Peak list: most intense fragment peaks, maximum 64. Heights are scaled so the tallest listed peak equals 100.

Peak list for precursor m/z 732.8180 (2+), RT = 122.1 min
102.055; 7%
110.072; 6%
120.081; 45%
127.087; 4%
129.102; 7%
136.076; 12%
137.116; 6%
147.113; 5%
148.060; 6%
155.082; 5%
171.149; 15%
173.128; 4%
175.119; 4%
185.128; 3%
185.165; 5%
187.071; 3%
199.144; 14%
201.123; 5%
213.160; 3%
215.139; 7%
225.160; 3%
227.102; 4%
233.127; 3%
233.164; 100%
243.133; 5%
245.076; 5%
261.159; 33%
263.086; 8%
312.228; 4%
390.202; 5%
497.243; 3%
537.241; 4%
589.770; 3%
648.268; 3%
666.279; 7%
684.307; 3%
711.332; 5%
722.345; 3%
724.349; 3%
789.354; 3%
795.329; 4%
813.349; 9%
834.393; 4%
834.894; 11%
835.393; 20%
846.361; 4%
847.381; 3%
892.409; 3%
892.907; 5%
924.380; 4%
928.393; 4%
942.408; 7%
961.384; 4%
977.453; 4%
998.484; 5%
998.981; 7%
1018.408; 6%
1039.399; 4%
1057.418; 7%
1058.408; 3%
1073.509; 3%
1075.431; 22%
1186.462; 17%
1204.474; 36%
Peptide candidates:
1) FIEGGDGHLFEDE (very strong)
Calculated monoisotopic mass: 1463.6205 Da
Intensity explained: 59%
Cleavages seen: 9 of 12
Protein's organism: Homo sapiens
Measured neutral mass: 1463.621 Da
Fragment annotation:
- imm(E), 102.055
- imm(H), 110.072
- imm(F), 120.081
- y1, 148.060
- EG internal, 187.071
- IE-CO internal, 215.139
- a2, 233.164
- IE internal, 243.133
- y2-H2O, 245.076
- b2, 261.159
- y2, 263.086
- b3, 390.202
- b8, 813.349
- y7, 846.361
- y8, 961.384
- y9, 1018.408
- y10-H2O, 1057.418
- b10, 1073.509
- y10, 1075.431
- y11-H2O, 1186.462
- y11, 1204.474

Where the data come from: Species: Homo sapiens. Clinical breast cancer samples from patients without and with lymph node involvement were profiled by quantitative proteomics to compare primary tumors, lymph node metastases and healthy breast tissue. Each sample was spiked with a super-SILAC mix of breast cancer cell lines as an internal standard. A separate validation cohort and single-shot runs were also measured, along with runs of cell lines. Fragmented using HCD.